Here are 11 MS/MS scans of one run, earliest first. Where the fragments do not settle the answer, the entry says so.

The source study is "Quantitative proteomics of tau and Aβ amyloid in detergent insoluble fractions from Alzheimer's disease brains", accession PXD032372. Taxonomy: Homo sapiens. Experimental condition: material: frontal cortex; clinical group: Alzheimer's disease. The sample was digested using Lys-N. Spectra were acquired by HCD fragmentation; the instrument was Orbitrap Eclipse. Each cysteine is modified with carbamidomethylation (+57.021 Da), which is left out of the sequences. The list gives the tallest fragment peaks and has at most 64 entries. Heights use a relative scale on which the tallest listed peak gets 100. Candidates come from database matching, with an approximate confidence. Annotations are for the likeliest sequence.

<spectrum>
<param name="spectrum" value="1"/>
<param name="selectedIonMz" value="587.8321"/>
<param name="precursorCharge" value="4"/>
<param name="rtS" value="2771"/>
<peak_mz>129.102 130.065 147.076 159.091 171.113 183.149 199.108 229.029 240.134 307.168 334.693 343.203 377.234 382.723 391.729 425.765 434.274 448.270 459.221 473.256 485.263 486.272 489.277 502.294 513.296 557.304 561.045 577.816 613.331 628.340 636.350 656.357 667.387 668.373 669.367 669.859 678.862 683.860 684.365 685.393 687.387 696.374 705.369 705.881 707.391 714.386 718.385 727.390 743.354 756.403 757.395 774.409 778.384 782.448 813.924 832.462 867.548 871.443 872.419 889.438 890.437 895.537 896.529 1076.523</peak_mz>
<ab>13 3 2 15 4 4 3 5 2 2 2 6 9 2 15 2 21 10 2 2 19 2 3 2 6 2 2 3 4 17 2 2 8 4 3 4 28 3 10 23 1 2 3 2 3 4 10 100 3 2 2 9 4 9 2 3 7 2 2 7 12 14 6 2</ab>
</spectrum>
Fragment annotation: 513.296 = y9^2+, 577.816 = y10^2+, 628.340 = y11^2+, 678.862 = y12^2+, 727.390 = y13^2+, 485.263 = y13^3+, 832.462 = y15^2+, 685.393 = b6, 343.203 = b6^2+, 782.448 = b7, 391.729 = b7^2+, 895.537 = b8, 448.270 = b8^2+, 756.403 = b14^2+, 636.350 = y5-NH3, 707.391 = y6-NH3, 669.859 = y12-H2O^2+, 718.385 = y13-H2O^2+, 667.387 = b6-H2O, 668.373 = b6-NH3, 334.693 = b6-NH3^2+, 382.723 = b7-H2O^2+, 171.113 = internal-PT-CO, 199.108 = internal-PT
Sequences that fit:
1) KARLTDPIPTTETSIAPRQRP 0.90
Formula: C101H174N32O32; Monoisotopic mass: 2347.2972 Da

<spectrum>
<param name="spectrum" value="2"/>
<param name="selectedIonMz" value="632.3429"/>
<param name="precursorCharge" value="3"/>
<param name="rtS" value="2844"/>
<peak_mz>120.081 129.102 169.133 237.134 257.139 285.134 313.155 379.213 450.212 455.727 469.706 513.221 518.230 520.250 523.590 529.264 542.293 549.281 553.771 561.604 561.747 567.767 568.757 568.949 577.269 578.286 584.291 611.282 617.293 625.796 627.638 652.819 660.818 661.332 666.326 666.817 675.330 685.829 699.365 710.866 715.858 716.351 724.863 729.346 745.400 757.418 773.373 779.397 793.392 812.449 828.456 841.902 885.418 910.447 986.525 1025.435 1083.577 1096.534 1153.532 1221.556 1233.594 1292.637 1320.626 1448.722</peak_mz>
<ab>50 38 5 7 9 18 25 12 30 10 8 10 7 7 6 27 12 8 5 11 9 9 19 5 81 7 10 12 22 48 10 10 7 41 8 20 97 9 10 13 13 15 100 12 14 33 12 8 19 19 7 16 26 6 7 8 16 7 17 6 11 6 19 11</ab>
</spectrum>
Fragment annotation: 757.418 = y6, 379.213 = y6^2+, 828.456 = y7, 986.525 = y9, 1083.577 = y10, 542.293 = y10^2+, 699.365 = b7, 812.449 = b8
Sequences that fit:
1) KTSPVEGLPGTAPDLEKR 0.90
Formula: C82H139N23O28; Monoisotopic mass: 1894.0160 Da

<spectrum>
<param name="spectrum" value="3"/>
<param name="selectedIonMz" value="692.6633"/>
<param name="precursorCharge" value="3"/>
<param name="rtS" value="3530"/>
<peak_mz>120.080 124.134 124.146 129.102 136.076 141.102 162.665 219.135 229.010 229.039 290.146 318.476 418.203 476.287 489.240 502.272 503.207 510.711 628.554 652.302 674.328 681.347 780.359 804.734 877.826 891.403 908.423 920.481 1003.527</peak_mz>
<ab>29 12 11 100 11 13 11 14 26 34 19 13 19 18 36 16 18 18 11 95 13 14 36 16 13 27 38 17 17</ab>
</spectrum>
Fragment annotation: 290.146 = y2, 418.203 = y3, 489.240 = y4, 652.302 = y5, 780.359 = y6, 908.423 = y7, 476.287 = b4, 920.481 = b9, 1003.527 = b10-H2O, 120.080 = immonium F, 136.076 = immonium Y
Sequences that fit:
1) KTFVSQASATM[Oxidation]QQYAQRD 0.90
Formula: C87H138N26O31S; Monoisotopic mass: 2074.9742 Da

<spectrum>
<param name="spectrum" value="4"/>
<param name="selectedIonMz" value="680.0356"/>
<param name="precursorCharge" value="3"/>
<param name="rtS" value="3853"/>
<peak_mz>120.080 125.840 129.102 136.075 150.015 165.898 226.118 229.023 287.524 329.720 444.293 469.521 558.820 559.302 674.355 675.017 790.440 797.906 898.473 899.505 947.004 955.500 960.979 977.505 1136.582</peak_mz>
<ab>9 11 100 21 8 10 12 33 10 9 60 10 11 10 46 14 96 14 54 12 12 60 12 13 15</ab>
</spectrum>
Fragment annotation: 444.293 = y4, 790.440 = y14^2+, 898.473 = y16^2+, 955.500 = y17^2+, 797.906 = b14^2+, 226.118 = b2-NH3, 674.355 = p-NH3^3+
Sequences that fit:
1) KNSEPEEVIPSRLDIRVG 0.60

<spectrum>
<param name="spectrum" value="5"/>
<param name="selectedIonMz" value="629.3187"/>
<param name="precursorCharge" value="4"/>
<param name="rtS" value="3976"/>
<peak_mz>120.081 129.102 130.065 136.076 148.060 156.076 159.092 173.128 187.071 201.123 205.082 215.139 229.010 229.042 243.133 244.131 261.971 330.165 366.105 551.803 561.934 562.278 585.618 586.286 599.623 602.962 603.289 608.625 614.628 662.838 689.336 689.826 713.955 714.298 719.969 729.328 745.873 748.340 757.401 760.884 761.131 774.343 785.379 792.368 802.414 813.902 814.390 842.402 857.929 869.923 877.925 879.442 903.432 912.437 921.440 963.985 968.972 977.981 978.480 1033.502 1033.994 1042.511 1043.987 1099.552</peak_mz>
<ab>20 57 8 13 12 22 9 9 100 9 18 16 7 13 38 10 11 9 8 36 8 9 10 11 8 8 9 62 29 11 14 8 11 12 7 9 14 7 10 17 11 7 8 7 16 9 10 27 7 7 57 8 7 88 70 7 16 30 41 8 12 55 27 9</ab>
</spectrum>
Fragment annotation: 205.082 = y2, 330.165 = b5^2+, 774.343 = b6, 662.838 = b11^2+, 785.379 = b14^2+, 813.902 = b15^2+, 842.402 = b16^2+, 561.934 = b16^3+, 877.925 = b17^2+, 585.618 = b17^3+, 921.440 = b18^2+, 614.628 = b18^3+, 977.981 = b19^2+, 1042.511 = b20^2+, 187.071 = y2-H2O, 912.437 = b18-H2O^2+, 968.972 = b19-H2O^2+, 1033.502 = b20-H2O^2+, 1033.994 = b20-NH3^2+, 173.128 = internal-SL-CO, 201.123 = internal-SL, 215.139 = internal-LE-CO, 243.133 = internal-LE, 244.131 = internal-DK, 159.092 = immonium W, 978.480 = b19^2+ M+1
Sequences that fit:
1) KWNTEDKVSHVSTGGGASLELLEG 0.90
Formula: C108H172N30O39; Monoisotopic mass: 2513.2398 Da

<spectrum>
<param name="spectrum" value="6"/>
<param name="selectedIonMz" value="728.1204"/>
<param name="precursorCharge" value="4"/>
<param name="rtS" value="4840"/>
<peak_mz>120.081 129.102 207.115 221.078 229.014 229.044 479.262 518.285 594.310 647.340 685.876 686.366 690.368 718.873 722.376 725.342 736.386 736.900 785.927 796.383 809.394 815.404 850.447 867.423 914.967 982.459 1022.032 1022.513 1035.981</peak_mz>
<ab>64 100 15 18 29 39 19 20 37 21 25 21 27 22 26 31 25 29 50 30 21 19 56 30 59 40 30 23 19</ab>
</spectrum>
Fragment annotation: 594.310 = y5, 725.342 = y6, 796.383 = y7, 867.423 = y8, 982.459 = y9, 685.876 = b12^2+, 736.386 = b13^2+, 785.927 = b14^2+, 850.447 = b15^2+, 914.967 = b16^2+, 1022.032 = b18^2+, 120.081 = immonium F
Sequences that fit:
1) KRSRGFGFVTYATVEEVDAAMNARPH 0.90
Formula: C127H197N39O38S; Monoisotopic mass: 2908.4402 Da

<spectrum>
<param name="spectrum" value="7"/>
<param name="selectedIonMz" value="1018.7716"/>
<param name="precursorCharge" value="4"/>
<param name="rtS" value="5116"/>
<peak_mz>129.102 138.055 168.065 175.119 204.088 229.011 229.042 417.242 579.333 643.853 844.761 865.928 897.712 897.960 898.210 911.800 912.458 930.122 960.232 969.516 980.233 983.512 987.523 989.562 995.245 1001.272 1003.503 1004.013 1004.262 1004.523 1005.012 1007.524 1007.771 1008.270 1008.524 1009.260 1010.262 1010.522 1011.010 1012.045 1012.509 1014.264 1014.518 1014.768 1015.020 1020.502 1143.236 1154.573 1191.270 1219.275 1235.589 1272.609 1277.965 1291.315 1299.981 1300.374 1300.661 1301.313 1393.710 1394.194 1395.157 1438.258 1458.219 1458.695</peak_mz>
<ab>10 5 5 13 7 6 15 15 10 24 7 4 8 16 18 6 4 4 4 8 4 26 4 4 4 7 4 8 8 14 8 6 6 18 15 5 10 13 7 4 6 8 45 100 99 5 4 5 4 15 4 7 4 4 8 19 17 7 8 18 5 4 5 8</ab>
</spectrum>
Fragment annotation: 175.119 = y1, 417.242 = y3, 579.333 = y10^2+, 643.853 = y11^2+, 844.761 = y22^3+, 1012.509 = b18^2+, 1300.661 = b22^2+, 1393.710 = b24^2+, 1458.219 = b25^2+, 1143.236 = b30^3+, 1219.275 = b32^3+, 1299.981 = b34^3+, 1003.503 = b18-H2O^2+, 1004.013 = b18-NH3^2+, 1014.264 = p-H2O^4+, 1014.518 = p-NH3^4+, 1004.523 = b18-NH3^2+ M+1, 1014.768 = p-NH3^4+ M+1, 1015.020 = p-NH3^4+ M+2
Sequences that fit:
1) KLQDETNLRLEAENNLAAYRQEADEATLARLDLER 0.60

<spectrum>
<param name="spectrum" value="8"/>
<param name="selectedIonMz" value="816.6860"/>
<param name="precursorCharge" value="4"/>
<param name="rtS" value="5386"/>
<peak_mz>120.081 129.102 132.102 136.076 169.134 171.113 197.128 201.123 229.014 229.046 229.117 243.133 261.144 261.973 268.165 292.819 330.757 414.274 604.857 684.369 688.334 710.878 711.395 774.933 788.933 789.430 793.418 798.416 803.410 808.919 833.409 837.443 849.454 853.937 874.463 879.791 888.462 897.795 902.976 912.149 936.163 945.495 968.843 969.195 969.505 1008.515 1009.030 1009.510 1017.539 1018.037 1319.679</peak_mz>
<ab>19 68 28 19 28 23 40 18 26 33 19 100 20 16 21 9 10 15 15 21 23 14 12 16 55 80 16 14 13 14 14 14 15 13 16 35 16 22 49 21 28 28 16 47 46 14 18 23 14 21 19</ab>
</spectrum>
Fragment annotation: 132.102 = y1, 261.144 = y2, 414.274 = b4, 604.857 = b11^2+, 710.878 = b13^2+, 788.933 = b15^2+, 902.976 = b17^2+, 1009.030 = b19^2+, 879.791 = b24^3+, 912.149 = b25^3+, 968.843 = b27^3+, 243.133 = y2-H2O, 268.165 = internal-PVA, 136.076 = immonium Y, 789.430 = b15^2+ M+1
Sequences that fit:
1) KSVVLMSHLGRPDGVPMPDKYSLEPVAVEL 0.90
Formula: C146H239N37O43S2; Monoisotopic mass: 3262.7094 Da

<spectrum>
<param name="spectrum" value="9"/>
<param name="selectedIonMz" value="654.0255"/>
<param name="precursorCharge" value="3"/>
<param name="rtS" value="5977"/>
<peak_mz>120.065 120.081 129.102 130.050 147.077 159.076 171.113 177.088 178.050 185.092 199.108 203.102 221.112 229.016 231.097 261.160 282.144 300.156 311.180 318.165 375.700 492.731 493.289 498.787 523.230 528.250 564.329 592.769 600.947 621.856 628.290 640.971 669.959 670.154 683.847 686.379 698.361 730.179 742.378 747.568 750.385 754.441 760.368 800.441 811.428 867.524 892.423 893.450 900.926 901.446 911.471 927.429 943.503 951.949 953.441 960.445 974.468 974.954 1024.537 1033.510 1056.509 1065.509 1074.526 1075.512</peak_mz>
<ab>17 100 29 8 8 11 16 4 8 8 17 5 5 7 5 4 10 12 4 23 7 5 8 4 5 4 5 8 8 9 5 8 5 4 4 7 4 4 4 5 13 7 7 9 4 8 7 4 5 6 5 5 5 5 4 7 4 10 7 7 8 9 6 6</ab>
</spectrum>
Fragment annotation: 120.065 = y1, 177.088 = y2, 754.441 = b7, 867.524 = b8, 621.856 = b11^2+, 686.379 = b12^2+, 800.441 = b14^2+, 159.076 = y2-H2O, 1075.512 = y10-H2O, 300.156 = internal-LDA, 120.081 = immonium F
Sequences that fit:
1) KEKAPSIIFIDELDAIGT 0.90
Formula: C89H146N20O29; Monoisotopic mass: 1959.0565 Da

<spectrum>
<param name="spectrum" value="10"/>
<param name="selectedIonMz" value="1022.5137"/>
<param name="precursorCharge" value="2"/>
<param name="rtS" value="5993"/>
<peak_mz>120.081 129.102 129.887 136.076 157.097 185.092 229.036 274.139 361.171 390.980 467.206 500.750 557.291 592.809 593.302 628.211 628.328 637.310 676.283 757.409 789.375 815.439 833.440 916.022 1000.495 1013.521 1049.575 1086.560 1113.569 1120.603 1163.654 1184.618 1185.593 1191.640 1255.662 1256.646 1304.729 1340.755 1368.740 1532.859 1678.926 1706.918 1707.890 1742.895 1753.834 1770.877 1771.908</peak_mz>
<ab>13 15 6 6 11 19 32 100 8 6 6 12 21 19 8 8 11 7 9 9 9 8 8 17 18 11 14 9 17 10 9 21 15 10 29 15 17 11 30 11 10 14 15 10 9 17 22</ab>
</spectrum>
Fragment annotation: 274.139 = y3, 361.171 = y4, 676.283 = y8, 789.375 = y9, 467.206 = b3, 637.310 = b5, 1000.495 = b8, 1113.569 = b9, 1184.618 = b10, 592.809 = b10^2+, 1255.662 = b11, 628.328 = b11^2+, 1368.740 = b12, 1770.877 = b17, 1049.575 = b9-CH4SO, 1304.729 = b12-CH4SO, 833.440 = b16-H2O^2+, 1753.834 = b17-NH3, 1742.895 = a17, 1013.521 = p-H2O^2+, 157.097 = internal-SP-CO, 185.092 = internal-SP, 136.076 = immonium Y
Sequences that fit:
1) M[Oxidation]RYVASYLLAALGGNSSPSA 0.90
Formula: C89H142N24O29S; Monoisotopic mass: 2043.0095 Da

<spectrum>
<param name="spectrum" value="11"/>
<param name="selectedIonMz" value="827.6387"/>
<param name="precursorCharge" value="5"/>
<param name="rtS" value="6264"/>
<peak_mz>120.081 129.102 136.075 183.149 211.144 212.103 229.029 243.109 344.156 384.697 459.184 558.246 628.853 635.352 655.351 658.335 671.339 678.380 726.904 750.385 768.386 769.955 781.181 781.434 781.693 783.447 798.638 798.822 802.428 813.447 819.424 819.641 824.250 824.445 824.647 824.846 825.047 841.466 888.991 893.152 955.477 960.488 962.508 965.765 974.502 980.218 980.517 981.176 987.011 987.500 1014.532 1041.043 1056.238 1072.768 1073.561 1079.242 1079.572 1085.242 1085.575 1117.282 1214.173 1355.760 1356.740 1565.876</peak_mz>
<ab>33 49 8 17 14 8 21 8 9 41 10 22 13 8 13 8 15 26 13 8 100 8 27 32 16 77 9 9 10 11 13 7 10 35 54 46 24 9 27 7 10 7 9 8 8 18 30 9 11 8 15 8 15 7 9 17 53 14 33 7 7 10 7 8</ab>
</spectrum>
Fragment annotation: 243.109 = y2, 344.156 = y3, 459.184 = y4, 558.246 = y5, 671.339 = y6, 768.386 = y7, 384.697 = y7^2+, 1355.760 = b12, 678.380 = b12^2+, 726.904 = b13^2+, 1565.876 = b14, 783.447 = b14^2+, 888.991 = b16^2+, 813.447 = b22^3+, 1056.238 = b28^3+, 1085.242 = b29^3+, 750.385 = y7-H2O, 1041.043 = b19-NH3^2+, 120.081 = immonium F, 1085.575 = b29^3+ M+1
Sequences that fit:
1) KLLEGEESRISLPLPNFSSLNLRETNLDSLPLVDTHS 0.90
Formula: C181H297N49O61; Monoisotopic mass: 4133.1645 Da